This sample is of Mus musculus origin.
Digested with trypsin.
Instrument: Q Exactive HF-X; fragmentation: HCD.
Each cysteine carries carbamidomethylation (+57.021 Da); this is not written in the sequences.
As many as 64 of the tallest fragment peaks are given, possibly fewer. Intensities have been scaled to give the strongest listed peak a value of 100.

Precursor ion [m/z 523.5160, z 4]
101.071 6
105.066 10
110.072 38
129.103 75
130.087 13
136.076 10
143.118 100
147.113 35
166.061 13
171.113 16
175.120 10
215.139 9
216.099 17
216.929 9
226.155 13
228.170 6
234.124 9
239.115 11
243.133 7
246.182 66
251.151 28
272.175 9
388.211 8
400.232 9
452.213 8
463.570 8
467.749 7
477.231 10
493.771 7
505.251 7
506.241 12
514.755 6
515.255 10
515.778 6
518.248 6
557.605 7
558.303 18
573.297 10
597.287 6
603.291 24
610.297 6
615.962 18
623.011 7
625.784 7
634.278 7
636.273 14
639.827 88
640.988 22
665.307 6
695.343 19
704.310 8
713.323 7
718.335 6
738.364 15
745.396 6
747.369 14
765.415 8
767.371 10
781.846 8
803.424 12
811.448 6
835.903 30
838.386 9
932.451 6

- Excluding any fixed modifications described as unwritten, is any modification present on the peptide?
  No.

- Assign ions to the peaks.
  110.072: immonium H, 129.103: y1-H2O+, 130.087: y1-NH3+, 143.118: a2+, 147.113: y1+, 171.113: b2+, 228.170: y2-H2O+, 246.182: y2+, 388.211: internal-IHH, 557.605: y13+++, 603.291: y14+++, 615.962: b15+++, 640.988: y15+++, 765.415: y6+, 767.371: y12++, 835.903: y13++, 932.451: b8+

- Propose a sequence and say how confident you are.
  GIIHHVCDEHKEFKDVK (prob. 0.99)

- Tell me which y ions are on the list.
  y1, y2, y6, y12, y13, y14 and y15.